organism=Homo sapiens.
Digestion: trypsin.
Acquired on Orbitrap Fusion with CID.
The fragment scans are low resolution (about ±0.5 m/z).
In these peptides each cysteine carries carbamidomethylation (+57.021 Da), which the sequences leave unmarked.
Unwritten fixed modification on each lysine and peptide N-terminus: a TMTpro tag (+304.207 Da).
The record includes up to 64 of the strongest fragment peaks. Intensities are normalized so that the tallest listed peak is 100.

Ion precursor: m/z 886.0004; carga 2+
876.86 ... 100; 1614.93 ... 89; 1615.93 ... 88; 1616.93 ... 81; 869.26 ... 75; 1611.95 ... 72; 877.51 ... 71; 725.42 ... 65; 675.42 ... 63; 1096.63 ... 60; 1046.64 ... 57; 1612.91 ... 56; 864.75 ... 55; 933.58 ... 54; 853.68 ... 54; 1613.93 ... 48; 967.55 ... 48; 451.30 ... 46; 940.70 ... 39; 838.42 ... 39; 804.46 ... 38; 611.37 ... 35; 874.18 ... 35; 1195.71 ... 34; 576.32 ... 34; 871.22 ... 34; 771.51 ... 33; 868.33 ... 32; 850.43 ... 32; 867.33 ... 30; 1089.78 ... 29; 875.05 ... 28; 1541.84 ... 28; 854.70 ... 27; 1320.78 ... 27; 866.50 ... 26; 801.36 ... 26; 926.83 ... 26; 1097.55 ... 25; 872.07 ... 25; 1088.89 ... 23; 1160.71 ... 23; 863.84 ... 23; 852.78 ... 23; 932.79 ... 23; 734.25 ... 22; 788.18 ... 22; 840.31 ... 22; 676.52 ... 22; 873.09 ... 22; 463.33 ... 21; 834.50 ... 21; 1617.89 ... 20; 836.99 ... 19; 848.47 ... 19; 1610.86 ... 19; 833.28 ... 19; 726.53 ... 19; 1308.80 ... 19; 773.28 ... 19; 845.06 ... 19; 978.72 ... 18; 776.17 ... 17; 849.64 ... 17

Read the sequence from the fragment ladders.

The 2+ precursor ion, m/z 886.0004, has neutral mass 1769.986 Da.

From a start of water plus a proton (19.018), the y ions read from the C-terminal end:
y1 451.30: +432.28 = K(+304.21)
y2 611.37: +160.07 = C(+57.02)
y3 725.42: +114.05 = N
y4 838.42: +113.00 = L/I
y5 967.55: +129.13 = E
y6 1096.63: +129.08 = E
y7 1195.71: +99.08 = V
y8 1308.80: +113.09 = L/I
Interval from the last y ion to the full peptide (MH+): 462.19 = possibly A + S, or G + T, after taking off the terminal +304.21 (order not shown)

b ions in order from the N-terminus, measured from a proton (1.007):
b2 463.33: +462.32 = possibly A + S, or G + T, after taking off the terminal +304.21 (order not shown)
b3 576.32: +112.99 = L/I
b4 675.42: +99.10 = V
b5 804.46: +129.04 = E
b6 933.58: +129.12 = E
b7 1046.64: +113.06 = L/I
b8 1160.71: +114.07 = N
b9 1320.78: +160.07 = C(+57.02)
The whole peptide (MH+ - H2O) lies 432.20 above the last b ion, matching K(+304.21)

These singly charged ions give only part of the sequence: <gap 462.32>LVEELNCK. Any L could be I.

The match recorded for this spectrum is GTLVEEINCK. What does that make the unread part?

Gap 462.32 -> (+304.21)-GT (462.276)
The whole peptide comes to 1769.984 Da, against 1769.986 measured.

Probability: 0.99
Peak annotations: 451.30 [y1], 463.33 [b2], 576.32 [b3], 611.37 [y2], 675.42 [b4], 676.52 [b4 isotope], 725.42 [y3], 726.53 [y3 isotope], 804.46 [b5], 838.42 [y4], 876.86 [prec-H2O²⁺], 933.58 [b6], 967.55 [y5], 1046.64 [b7], 1096.63 [y6], 1097.55 [y6 isotope], 1160.71 [b8], 1195.71 [y7], 1308.80 [y8], 1320.78 [b9]